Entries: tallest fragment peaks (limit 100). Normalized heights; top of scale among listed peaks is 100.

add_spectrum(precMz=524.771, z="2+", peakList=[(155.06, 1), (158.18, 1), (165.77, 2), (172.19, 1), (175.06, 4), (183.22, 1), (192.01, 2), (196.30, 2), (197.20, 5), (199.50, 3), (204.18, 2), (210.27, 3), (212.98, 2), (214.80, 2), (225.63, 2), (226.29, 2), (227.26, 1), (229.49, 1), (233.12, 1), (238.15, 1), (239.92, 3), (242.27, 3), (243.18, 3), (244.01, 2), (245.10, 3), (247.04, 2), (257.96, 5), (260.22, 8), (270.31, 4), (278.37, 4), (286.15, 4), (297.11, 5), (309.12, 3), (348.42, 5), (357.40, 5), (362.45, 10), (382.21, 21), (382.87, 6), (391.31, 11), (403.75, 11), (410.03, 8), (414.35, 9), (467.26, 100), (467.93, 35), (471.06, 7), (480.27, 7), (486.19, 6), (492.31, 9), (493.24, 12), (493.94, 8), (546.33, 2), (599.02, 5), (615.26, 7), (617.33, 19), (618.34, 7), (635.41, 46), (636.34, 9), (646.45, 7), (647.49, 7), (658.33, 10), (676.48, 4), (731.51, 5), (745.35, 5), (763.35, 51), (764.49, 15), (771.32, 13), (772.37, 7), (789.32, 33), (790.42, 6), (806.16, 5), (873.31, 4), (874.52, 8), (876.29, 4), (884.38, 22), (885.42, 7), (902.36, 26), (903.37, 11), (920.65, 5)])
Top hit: N[Deamidated]GIKDEMIK, very high
Mods: deamidation on N1 | Organism: Bacillus subtilis | Measured neutral mass: 1047.527 Da | Residues the ladder does not order: G2-I3, D5-E6
Fragment annotation:
ion	m/z
y2-H2O	242.27
y2-NH3	243.18
y2	260.22
b3	286.15
y6²⁺	382.21
y3	391.31
b4	414.35
y8²⁺	467.26
y5-H2O	617.33
y5	635.41
y5+i	636.34
b6	658.33
y6-H2O	745.35
y6	763.35
y6+i	764.49
b7-H2O	771.32
b7	789.32
b7+i	790.42
b8-H2O	884.38
b8	902.36
b8+i	903.37

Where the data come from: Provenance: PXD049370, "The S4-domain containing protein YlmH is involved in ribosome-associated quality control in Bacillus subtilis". The analysed material came from Bacillus subtilis subsp. subtilis str. 168. The digestion used trypsin. Mass spectrometer used: Q Exactive Plus. The fragment scans are low resolution (about ±0.5 m/z).